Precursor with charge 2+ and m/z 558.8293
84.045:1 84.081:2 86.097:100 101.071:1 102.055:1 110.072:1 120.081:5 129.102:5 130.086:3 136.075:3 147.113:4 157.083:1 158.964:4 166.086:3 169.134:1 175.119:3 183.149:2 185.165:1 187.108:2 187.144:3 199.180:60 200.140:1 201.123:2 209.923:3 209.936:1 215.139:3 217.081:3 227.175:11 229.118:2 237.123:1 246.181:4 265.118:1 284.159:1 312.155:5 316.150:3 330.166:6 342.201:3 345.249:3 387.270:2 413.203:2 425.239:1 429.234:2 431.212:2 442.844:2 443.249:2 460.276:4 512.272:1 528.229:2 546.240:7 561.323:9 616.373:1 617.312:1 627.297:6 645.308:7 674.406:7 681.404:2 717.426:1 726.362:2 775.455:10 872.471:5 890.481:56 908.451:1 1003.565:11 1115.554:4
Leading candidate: IIDTITDVVK
Match probability: 99%
Modifications: none | Molecular formula: C50H89N11O17 | Error: +0.2 ppm | Matched intensity: 80% | Bond coverage: 9 of 9 | Protein match: Vitamin B12-dependent ribonucleotide reductase (nrdZ, A0A060HI75) | Organism: Nitrososphaera viennensis
Ions assigned:
84.045 1 unassigned
84.081 2 immonium K-NH3
86.097 100 immonium L/I
101.071 1 unassigned
102.055 1 unassigned
110.072 1 unassigned
120.081 5 unassigned
129.102 5 y1-H2O
130.086 3 y1-NH3
136.075 3 unassigned
147.113 4 y1
157.083 1 unassigned
158.964 4 unassigned
166.086 3 unassigned
169.134 1 unassigned
175.119 3 unassigned
183.149 2 unassigned
185.165 1 unassigned
187.108 2 unassigned
187.144 3 internal-TI-CO
199.180 60 a2
200.140 1 unassigned
201.123 2 internal-ID-CO
209.923 3 unassigned
209.936 1 unassigned
215.139 3 internal-TI
217.081 3 internal-DT
227.175 11 b2
229.118 2 internal-ID
237.123 1 unassigned
246.181 4 y2
265.118 1 unassigned
284.159 1 unassigned
312.155 5 internal-IDT-H2O
316.150 3 internal-TDV
330.166 6 internal-IDT
342.201 3 b3
345.249 3 y3
387.270 2 unassigned
413.203 2 unassigned
425.239 1 b4-H2O
429.234 2 internal-ITDV
431.212 2 internal-DTIT
442.844 2 unassigned
443.249 2 b4
460.276 4 y4
512.272 1 unassigned
528.229 2 unassigned
546.240 7 unassigned
561.323 9 y5
616.373 1 unassigned
617.312 1 unassigned
627.297 6 unassigned
645.308 7 unassigned
674.406 7 y6
681.404 2 unassigned
717.426 1 unassigned
726.362 2 unassigned
775.455 10 y7
872.471 5 y8-H2O
890.481 56 y8
908.451 1 unassigned
1003.565 11 y9
1115.554 4 unassigned

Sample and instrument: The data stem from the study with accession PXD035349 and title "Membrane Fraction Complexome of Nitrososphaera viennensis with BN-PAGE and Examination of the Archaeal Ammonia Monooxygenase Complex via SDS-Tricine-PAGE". Organism(s): Nitrososphaera viennensis EN76. The sample: strain: EN76; material: membrane fraction; medium: freshwater medium with ammonium chloride and pyruvate; setting: continuous bioreactor culture; extract: n-dodecyl-beta-D-maltoside solubilised membrane proteins, gel bands. Proteolysis: trypsin. Source instrument: Q Exactive HF. Peaks come from MaxQuant's processed lists, in which most multiply charged fragments are given as 1+.